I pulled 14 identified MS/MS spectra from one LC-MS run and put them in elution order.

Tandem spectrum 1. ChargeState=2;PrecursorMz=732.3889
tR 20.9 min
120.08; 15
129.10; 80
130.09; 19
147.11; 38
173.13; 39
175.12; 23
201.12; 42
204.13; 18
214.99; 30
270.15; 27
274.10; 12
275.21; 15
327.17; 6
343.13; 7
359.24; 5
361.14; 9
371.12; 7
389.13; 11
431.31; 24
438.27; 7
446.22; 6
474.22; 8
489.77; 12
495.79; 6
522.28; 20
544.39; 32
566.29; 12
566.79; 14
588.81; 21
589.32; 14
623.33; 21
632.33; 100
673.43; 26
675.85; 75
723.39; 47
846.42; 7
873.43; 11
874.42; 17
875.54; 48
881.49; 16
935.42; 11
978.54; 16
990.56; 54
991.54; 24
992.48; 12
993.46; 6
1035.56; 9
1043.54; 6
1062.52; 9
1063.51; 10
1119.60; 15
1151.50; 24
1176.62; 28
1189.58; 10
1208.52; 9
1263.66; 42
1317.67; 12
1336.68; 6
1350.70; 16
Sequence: LSSGEDTTELRKK
Probability: 0.99
Could also be: -
Calculated mass: 1462.7627 Da
Neutral mass: 1462.763 Da
Ions assigned:
  632.33 y11++
  129.10 y1-H2O
  675.85 y12++
  990.56 y8
  875.54 y7
  723.39 prec-H2O++
  1263.66 y11
  201.12 b2
  173.13 a2
  147.11 y1
  544.39 y4
  1176.62 y10
  270.15 b3-H2O
  673.43 y5
  431.31 y3
  623.33 y11-H2O++
  588.81 y10++
  130.09 y1-NH3
  1350.70 y12
  275.21 y2
  1119.60 y9
  1317.67 b12
  274.10 internal SGE
  389.13 internal SGED
  1189.58 b11
  361.14 internal SSGE
  474.22 b5
  438.27 y7++
  446.22 a5
  327.17 b4-H2O
  495.79 y8++

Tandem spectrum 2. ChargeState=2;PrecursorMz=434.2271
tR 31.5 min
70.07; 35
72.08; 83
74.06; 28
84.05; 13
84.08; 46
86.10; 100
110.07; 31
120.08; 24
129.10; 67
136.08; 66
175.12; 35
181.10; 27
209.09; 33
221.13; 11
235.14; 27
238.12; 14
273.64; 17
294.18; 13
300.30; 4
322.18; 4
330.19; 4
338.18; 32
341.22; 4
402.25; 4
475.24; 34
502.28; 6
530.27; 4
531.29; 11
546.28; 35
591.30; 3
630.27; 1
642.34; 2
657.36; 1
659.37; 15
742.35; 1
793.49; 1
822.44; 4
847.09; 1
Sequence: [Gln->pyro-Glu]-QPIAHYR
Probability: 0.99
Could also be: -
Calculated mass: 866.4399 Da
Neutral mass: 866.440 Da
Ions assigned:
  86.10 L/I immonium
  136.08 Y immonium
  546.28 y4
  175.12 y1
  70.07 P immonium
  475.24 y3
  209.09 b2
  338.18 y2
  110.07 H immonium
  181.10 a2
  273.64 y4++
  659.37 y5
  84.05 a1
  294.18 a3
  502.28 a5
  330.19 y5++
  322.18 b3
  530.27 b5
  642.34 y5-NH3

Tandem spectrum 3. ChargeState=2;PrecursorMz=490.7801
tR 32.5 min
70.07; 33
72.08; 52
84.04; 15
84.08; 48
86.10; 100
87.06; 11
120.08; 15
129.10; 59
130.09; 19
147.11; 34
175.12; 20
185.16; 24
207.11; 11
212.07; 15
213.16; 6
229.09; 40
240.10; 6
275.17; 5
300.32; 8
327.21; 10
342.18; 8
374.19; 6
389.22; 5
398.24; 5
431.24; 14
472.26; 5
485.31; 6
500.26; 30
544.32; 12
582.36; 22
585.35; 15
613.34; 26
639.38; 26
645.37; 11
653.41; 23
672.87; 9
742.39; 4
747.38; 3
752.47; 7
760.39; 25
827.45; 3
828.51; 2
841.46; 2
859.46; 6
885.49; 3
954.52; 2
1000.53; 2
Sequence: NNLGPPLQK
Probability: 0.99
Could also be: -
Calculated mass: 979.5451 Da
Neutral mass: 979.546 Da
Ions assigned:
  86.10 L/I immonium
  129.10 y1-H2O
  84.08 K-NH3 immonium
  229.09 b2
  147.11 y1
  70.07 P immonium
  639.38 y6
  582.36 y5
  130.09 y1-NH3
  84.04 Q-NH3 immonium
  212.07 b2-NH3
  87.06 a1
  342.18 b3
  752.47 y7
  485.31 y4
  275.17 y2
Probably mixed in: RQSQLVDTLQQR, 3+, precursor 491.27. Ions: y1 175.12, y3 431.24, b4 500.26, b5 613.34, y5 645.37, y6 760.39, y7 859.46

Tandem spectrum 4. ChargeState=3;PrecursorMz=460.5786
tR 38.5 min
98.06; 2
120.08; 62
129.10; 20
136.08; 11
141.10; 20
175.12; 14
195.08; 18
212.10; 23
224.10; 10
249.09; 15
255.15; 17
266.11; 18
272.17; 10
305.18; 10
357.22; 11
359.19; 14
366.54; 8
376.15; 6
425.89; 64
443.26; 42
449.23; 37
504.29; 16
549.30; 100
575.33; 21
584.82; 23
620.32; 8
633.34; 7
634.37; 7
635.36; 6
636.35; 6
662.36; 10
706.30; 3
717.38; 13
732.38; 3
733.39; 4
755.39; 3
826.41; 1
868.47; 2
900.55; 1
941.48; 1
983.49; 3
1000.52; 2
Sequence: NPAPDLCIQRPR
Probability: 0.99
Could also be: -
Calculated mass: 1378.7140 Da
Neutral mass: 1378.714 Da
Ions assigned:
  549.30 y9++
  443.26 y7++
  212.10 b2
  584.82 y10++
  266.11 b3-NH3
  195.08 b2-NH3
  255.15 a3
  175.12 y1
  272.17 y2
  366.54 y9+++
  633.34 y11++

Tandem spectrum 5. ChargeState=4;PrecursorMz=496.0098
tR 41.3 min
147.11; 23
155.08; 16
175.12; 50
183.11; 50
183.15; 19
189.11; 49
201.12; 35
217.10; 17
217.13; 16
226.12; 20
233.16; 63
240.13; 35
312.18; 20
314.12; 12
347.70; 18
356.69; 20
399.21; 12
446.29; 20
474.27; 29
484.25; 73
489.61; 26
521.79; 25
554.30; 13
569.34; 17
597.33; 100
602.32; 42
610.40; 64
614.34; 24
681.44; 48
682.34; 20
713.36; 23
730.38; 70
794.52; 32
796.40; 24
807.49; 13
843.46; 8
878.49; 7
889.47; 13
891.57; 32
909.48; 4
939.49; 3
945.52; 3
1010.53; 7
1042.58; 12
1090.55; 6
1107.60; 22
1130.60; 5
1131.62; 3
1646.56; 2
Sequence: EVCLATEKPTINGEAIHR
Probability: 0.90
Could also be: -
Calculated mass: 1980.0099 Da
Neutral mass: 1980.010 Da
Ions assigned:
  175.12 y1
  201.12 a2
  796.40 y7
  1107.60 y10
  312.18 y2
  554.30 y10++
  314.12 b3-H2O
  1010.53 y9
  1090.55 y10-NH3
  909.48 y8
Probably mixed in: RTPELPLAPRPLK, 3+, precursor 496.64. Ions: y1 147.11, b4 484.25, b5 597.33, y5 610.40, y6 681.44, y7 794.52, y8 891.57

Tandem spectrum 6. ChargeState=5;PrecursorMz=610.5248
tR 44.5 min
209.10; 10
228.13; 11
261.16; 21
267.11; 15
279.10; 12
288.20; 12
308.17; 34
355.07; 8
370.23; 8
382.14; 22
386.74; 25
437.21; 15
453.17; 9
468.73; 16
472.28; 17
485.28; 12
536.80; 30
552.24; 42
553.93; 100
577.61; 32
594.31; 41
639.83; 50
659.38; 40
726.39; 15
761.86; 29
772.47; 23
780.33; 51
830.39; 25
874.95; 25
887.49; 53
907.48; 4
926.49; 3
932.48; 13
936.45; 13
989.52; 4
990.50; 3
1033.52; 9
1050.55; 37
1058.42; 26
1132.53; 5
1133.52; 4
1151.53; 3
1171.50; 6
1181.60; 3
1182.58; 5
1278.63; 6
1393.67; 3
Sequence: KNVRDEAGRPVQTPAEIDEGFPLTRPR
Probability: 0.90
Could also be: -
Calculated mass: 3047.5901 Da
Neutral mass: 3047.588 Da
Ions assigned:
  594.31 y10++
  536.80 y9++
  874.95 b16++
  472.28 y8++
  726.39 b13++
  370.23 y6++
Probably mixed in: VAHEDPMYDIIRENK, 3+, precursor 610.63. Ions: y2 261.16, b3 308.17, b4 437.21, b5 552.24, y5 659.38, y6 772.47, b7 780.33, y7 887.49, y8 1050.55, b9 1058.42, b10 1171.50, y9 1181.60, y11 1393.67

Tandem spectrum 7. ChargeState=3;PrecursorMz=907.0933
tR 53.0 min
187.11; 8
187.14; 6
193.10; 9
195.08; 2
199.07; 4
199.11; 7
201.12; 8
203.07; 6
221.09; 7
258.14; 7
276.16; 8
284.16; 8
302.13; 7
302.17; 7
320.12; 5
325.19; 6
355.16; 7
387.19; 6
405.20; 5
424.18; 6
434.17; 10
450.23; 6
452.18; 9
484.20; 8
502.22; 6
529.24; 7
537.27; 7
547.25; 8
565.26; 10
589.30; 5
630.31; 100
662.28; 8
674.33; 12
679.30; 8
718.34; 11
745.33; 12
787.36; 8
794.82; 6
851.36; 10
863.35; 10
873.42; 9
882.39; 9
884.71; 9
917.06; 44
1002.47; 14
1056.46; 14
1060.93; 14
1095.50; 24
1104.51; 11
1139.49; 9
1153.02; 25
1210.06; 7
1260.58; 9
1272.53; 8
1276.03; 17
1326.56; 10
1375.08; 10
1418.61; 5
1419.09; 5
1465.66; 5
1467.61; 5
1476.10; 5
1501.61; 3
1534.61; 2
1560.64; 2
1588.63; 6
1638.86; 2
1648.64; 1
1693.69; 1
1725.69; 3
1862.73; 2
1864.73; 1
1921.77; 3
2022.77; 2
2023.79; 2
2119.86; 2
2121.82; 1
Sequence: SLTLDGEEENGQVPLREASEDTSSR
Probability: 0.90
Could also be: -
Calculated mass: 2718.2580 Da
Neutral mass: 2718.258 Da
Ions assigned:
  1153.02 y21++
  1095.50 y20++
  1002.47 y18++
  674.33 y12++
  565.26 y5
  873.42 y16++
  547.25 y5-H2O
  201.12 b2
  284.16 b3-H2O
  302.17 b3
  450.23 y4

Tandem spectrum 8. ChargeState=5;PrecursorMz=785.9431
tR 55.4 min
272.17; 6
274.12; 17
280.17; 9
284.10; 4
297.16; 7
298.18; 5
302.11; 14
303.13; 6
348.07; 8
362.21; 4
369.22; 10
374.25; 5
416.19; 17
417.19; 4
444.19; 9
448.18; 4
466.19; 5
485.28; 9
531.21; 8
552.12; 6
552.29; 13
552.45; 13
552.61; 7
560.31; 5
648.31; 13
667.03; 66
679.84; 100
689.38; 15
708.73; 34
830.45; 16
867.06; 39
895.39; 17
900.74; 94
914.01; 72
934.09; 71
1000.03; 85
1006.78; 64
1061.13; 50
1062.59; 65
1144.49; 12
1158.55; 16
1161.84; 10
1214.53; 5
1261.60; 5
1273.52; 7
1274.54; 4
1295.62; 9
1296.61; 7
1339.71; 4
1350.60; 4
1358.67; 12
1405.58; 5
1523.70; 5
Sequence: AADWSSQYSMVTGNSRENGMETPMHENPEWEKAR
Probability: 0.90
Could also be: -
Calculated mass: 3924.6890 Da
Neutral mass: 3924.679 Da
Ions assigned:
  900.74 y23+++
  867.06 y22+++
  416.19 a4
  1158.55 y9
  689.38 y5
  648.31 y10++
  1295.62 y10
  444.19 b4
  485.28 y4-H2O
  531.21 b5
  1523.70 y12
  374.25 y3
  1214.53 y20++
  466.19 internal SSQY
  1350.60 y23++

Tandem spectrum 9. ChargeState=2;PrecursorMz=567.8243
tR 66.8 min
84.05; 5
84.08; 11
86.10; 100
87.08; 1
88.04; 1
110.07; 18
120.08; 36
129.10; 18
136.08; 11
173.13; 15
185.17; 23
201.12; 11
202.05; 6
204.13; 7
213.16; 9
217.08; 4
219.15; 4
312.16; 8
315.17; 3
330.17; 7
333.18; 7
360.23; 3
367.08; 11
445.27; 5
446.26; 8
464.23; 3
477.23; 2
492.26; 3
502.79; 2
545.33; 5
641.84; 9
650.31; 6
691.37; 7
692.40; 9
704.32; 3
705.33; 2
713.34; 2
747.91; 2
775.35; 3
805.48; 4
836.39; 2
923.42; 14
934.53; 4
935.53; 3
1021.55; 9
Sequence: ISELFVLEGK
Probability: 0.99
Could also be: -
Calculated mass: 1133.6332 Da
Neutral mass: 1133.634 Da
Ions assigned:
  86.10 L/I immonium
  120.08 F immonium
  129.10 y1-H2O
  173.13 a2
  201.12 b2
  84.08 K-NH3 immonium
  1021.55 y9
  692.40 y6
  446.26 y4
  312.16 b3-H2O
  204.13 y2
  333.18 y3
  330.17 b3
  84.05 E-H2O immonium
  545.33 y5
  217.08 internal SE
  805.48 y7
  934.53 y8
  315.17 y3-H2O
  360.23 internal LFV
  477.23 internal SELF
Probably mixed in: IVSWWMTGR, 2+, precursor 568.29. Ions: b2 213.16, y4 464.23, y5 650.31, y6 836.39, y7 923.42

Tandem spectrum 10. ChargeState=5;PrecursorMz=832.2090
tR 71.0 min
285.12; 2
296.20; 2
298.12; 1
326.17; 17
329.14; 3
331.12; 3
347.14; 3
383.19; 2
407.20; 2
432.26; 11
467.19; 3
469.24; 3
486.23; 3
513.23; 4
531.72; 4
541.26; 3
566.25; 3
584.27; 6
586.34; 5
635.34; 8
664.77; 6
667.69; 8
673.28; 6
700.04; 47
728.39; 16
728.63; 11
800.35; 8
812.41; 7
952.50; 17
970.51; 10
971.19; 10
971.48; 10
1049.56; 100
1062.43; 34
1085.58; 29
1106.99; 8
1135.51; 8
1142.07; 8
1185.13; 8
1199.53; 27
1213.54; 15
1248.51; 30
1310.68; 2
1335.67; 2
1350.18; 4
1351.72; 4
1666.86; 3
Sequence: QNSHFSTMEWPIDGGTSLAPPPPQRDLLLTGHEDGTVR
Probability: 0.90
Could also be: -
Calculated mass: 4156.0072 Da
Neutral mass: 4156.009 Da
Ions assigned:
  1049.56 y19++
  700.04 y19+++
  1062.43 b9
  1248.51 b10
  952.50 y17++
  326.17 internal PID
  432.26 y4
  970.51 y28+++
  667.69 y18+++
  1185.13 y22++
  635.34 y17+++
  664.77 b11-NH3++
  673.28 b11++
  531.72 b9++
  541.26 internal PIDGGT
  486.23 y9++
  331.12 internal DGGT
  467.19 b4
  383.19 internal PIDG
  407.20 y7++

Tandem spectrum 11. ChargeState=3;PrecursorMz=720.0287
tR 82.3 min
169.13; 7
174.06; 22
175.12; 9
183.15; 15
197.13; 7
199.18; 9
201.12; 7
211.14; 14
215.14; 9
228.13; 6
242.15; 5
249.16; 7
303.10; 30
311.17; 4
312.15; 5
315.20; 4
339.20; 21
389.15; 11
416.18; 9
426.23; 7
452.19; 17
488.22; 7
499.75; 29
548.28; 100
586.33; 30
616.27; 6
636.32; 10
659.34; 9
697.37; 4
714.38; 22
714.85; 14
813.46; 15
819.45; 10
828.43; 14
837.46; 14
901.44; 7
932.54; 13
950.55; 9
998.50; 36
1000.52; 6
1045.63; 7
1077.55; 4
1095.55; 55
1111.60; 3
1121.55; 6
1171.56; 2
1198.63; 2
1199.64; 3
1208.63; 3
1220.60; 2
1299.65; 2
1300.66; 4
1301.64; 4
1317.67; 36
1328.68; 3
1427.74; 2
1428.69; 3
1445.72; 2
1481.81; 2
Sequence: [Acetyl]-MELSPLQPVNENMLMNKK
Probability: 0.90
Could also be: -
Calculated mass: 2157.0632 Da
Neutral mass: 2157.064 Da
Ions assigned:
  1317.67 y11
  303.10 b2
  174.06 b1
  339.20 internal PLQ
  828.43 y14++
  714.85 y12-NH3++
  659.34 y11++
  416.18 b3
  426.23 internal SPLQ
  488.22 internal ENML
  1121.55 y9
  311.17 internal PVN
  1428.69 y12-NH3
  1220.60 y10
  1299.65 y11-H2O
  1445.72 y12
Probably mixed in: QPWGLAALLLPPGSGHTSLSR, 3+, precursor 720.06. Ions: y1 175.12, b8 837.46, y9 901.44, b9 950.55, y10 998.50, y11 1095.55, y12 1208.63

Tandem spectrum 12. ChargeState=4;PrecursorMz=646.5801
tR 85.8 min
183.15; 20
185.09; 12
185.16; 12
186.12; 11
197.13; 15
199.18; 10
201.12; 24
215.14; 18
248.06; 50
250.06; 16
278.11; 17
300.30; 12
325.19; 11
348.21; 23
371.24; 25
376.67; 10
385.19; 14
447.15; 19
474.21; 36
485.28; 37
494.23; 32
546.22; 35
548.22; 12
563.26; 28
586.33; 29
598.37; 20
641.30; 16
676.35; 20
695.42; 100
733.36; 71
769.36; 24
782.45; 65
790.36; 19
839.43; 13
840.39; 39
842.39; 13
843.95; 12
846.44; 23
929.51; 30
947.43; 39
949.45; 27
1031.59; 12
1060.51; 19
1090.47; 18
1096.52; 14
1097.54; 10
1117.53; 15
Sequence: GLPYRATENDIYNFFSPLNPVR
Probability: 0.90
Could also be: -
Calculated mass: 2582.2918 Da
Neutral mass: 2582.291 Da
Ions assigned:
  695.42 y6
  782.45 y7
  485.28 y4
  929.51 y8
  371.24 y3
  348.21 y6++
  598.37 y5
  1117.53 b10
  839.43 y14-H2O++
  186.12 y3++
  325.19 internal PLN

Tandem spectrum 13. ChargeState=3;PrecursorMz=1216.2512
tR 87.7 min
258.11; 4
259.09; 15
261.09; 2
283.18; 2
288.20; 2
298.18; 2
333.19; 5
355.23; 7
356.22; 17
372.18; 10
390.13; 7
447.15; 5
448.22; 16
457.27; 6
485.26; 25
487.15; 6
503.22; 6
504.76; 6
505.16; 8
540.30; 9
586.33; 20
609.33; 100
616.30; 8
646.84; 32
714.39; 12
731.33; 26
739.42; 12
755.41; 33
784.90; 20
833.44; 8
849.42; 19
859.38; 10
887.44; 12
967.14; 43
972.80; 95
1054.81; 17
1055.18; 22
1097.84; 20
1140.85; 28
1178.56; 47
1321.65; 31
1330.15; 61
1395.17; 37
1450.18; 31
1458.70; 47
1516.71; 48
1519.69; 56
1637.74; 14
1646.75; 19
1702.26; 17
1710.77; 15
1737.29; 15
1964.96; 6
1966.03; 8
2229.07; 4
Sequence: LLEEMDQEFGVSTLVEEEFEQRRQDLYSAR
Probability: 0.90
Could also be: -
Calculated mass: 3645.7257 Da
Neutral mass: 3645.732 Da
Ions assigned:
  609.33 y5
  1330.15 y22++
  1519.69 b25++
  1458.70 y24++
  1178.56 y19++
  646.84 y10++
  1321.65 y22-NH3++
  1450.18 y24-NH3++
  1140.85 y28+++
  731.33 b6
  485.26 b4
  784.90 y12++
  1097.84 y27+++
  849.42 y13++
  356.22 b3
  1702.26 y28-NH3++
  259.09 internal EE
  1710.77 y28++
  1637.74 y27-NH3++
  859.38 b7
  372.18 internal LEE
  505.16 internal EEMD
  616.30 b5
  390.13 internal EEM
  503.22 internal LEEM
  504.76 y8++
  457.27 a4
  333.19 y3
  258.11 internal QE
  261.09 internal EM

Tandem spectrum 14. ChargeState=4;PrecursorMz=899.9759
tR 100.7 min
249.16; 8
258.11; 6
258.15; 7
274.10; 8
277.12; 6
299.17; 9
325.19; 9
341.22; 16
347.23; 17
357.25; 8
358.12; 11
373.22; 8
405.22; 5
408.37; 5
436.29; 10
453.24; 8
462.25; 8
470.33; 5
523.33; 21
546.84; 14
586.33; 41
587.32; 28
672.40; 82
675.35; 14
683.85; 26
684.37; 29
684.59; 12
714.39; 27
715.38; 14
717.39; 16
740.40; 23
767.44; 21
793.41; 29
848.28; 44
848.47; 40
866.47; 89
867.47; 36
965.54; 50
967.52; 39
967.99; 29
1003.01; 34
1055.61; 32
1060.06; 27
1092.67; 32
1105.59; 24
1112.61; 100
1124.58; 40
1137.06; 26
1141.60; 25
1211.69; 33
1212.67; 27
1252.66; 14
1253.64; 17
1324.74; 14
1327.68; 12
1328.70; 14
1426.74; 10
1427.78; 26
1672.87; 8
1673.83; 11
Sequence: [Acetyl]-ADEPKPISPFKNLLAGGFGGMCLVFVGHPLDTVK
Probability: 0.99
Could also be: -
Calculated mass: 3595.8571 Da
Neutral mass: 3595.874 Da
Ions assigned:
  1112.61 y10
  866.47 y8
  672.40 y6
  965.54 y9
  848.47 y8-H2O
  1124.58 b10
  1003.01 y20++
  1211.69 y11
  793.41 b7
  714.39 y13++
  683.85 b12++
  1427.78 y13
  1137.06 b22++
  740.40 b13++
  347.23 y3
  341.22 internal NLL
  1324.74 y12
  675.35 b12-NH3++
  1252.66 b11
  358.12 b3
  436.29 internal PKPI
  299.17 internal LAGG
  373.22 internal PFK
  1672.87 y16
  462.25 y4
  405.22 y7++

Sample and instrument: Sample species: Mus musculus. The sample: material: nuclear extract; extract: GFP-trap immunoprecipitate. The protein sample was treated with trypsin for digestion. Tandem mass spectra were obtained on Q Exactive HF-X by means of HCD fragmentation.